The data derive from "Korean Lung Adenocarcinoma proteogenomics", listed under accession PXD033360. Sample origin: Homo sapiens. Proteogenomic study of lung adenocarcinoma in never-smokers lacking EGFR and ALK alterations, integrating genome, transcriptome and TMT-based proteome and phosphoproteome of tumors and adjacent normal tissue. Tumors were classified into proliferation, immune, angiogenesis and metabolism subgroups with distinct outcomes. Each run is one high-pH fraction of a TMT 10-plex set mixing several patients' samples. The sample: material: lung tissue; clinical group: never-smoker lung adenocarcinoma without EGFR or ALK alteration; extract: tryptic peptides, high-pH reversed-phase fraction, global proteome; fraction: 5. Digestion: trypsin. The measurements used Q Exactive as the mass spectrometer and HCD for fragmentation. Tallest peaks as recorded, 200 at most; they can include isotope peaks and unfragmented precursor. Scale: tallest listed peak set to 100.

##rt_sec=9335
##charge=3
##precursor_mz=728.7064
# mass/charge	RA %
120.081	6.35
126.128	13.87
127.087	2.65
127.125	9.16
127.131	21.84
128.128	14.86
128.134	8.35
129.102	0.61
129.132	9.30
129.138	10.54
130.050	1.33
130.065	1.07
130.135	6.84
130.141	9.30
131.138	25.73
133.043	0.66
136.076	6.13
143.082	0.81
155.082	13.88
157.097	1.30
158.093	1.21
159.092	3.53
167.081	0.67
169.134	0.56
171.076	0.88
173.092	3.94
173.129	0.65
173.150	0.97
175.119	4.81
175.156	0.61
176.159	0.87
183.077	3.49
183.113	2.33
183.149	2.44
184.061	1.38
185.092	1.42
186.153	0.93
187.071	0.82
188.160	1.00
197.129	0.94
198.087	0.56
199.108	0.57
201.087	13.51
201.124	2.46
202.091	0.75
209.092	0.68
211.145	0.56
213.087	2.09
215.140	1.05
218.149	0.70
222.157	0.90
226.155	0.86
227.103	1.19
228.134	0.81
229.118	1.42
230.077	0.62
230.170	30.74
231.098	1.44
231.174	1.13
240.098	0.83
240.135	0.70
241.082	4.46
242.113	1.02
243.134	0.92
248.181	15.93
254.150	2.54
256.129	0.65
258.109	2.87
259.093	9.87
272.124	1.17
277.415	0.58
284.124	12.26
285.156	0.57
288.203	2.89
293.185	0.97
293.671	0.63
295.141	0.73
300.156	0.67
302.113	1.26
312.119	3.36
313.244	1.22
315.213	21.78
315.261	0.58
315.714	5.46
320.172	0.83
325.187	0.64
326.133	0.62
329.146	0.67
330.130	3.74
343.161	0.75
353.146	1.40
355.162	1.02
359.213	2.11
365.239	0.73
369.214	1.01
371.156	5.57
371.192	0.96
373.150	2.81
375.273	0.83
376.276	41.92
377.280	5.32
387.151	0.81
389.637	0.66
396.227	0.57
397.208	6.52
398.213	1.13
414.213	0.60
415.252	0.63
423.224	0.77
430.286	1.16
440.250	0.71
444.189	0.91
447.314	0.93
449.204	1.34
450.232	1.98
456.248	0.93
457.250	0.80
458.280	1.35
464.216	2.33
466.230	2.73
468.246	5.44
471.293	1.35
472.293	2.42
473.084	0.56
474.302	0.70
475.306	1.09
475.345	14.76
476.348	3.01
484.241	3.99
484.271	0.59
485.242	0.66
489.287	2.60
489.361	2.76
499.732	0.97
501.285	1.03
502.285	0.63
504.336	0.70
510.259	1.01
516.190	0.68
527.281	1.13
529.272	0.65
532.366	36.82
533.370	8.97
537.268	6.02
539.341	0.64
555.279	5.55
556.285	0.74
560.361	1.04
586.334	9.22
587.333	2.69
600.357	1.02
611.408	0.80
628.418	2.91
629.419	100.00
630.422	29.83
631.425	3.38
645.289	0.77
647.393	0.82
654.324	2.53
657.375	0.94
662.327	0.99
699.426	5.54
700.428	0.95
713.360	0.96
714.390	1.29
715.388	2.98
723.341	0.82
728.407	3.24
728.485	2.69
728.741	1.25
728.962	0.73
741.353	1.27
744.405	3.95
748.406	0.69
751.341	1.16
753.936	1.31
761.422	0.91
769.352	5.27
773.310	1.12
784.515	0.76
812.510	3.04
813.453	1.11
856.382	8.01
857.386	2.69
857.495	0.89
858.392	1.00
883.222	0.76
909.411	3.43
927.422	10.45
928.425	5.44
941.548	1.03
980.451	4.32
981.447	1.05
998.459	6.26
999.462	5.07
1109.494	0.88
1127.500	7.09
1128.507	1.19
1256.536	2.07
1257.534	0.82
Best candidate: SPGELAWDAAEEAEVPGVK[TMT6plex]
Confidence in the match: 99%
Could also be: none in contention
Mods: a TMT 6/10/11-plex tag on K19
Formula: C94[13C]4H151N22[15N]O33
Calculated monoisotopic mass: 2183.0949 Da
Precursor mass error: +1.1 ppm
Cleavages seen: 15 of 18
Source protein: Chloride intracellular channel protein 6 (CLIC6, Q96NY7)
Residues whose order the peaks leave open: S1-P2, A13-V15
What each peak is:
reporter ion: 126.128
PG-CO internal: 127.087
reporter ion: 127.125
reporter ion: 127.131
reporter ion: 128.128
reporter ion: 128.134
reporter ion: 129.132
reporter ion: 129.138
reporter ion: 130.135
reporter ion: 130.141
reporter ion: 131.138
AA internal: 143.082
PG internal: 155.082
a2: 157.097
imm(W): 159.092
b2-H2O: 167.081
VP-CO internal: 169.134
AE-CO internal: 173.092
AE-H2O internal: 183.077
b2: 185.092
GE internal: 187.071
VP internal: 197.129
AE internal: 201.087
EV-CO internal: 201.124
AE internal+i: 202.091
EL-CO internal: 215.140
EV internal: 229.118
cleaved tag: 230.170
EE-CO internal: 231.098
cleaved tag+i: 231.174
EE-H2O internal: 241.082
b3: 242.113
EL internal: 243.134
VPG internal: 254.150
DAA internal: 258.109
EE internal: 259.093
AAE internal: 272.124
PGE internal: 284.124
GEL internal: 300.156
WD internal: 302.113
AEE-H2O internal: 312.119
y4(2+): 315.213
y4(2+)+i: 315.714
AEE internal: 330.130
a4: 343.161
b4-H2O: 353.146
b4: 371.156
GELA internal: 371.192
AWD internal: 373.150
y1: 376.276
y1+i: 377.280
DAAE internal: 387.151
PGEL internal: 397.208
PGEL internal+i: 398.213
AWDA internal: 444.189
a5: 456.248
b5-H2O: 466.230
PGELA internal: 468.246
y2: 475.345
y2+i: 476.348
b5: 484.241
b5+i: 485.242
a6: 527.281
y3: 532.366
y3+i: 533.370
b6-H2O: 537.268
b6: 555.279
b6+i: 556.285
y4-H2O: 611.408
y4: 629.419
y4+i: 630.422
y4+2i: 631.425
PGELAW internal: 654.324
a7: 713.360
b7-H2O: 723.341
b7: 741.353
b8: 856.382
b8+i: 857.386
b8+2i: 858.392
b9-H2O: 909.411
b9: 927.422
b9+i: 928.425
b10-H2O: 980.451
b10-H2O+i: 981.447
b10: 998.459
b10+i: 999.462
b11-H2O: 1109.494
b11: 1127.500
b11+i: 1128.507
b12: 1256.536
b12+i: 1257.534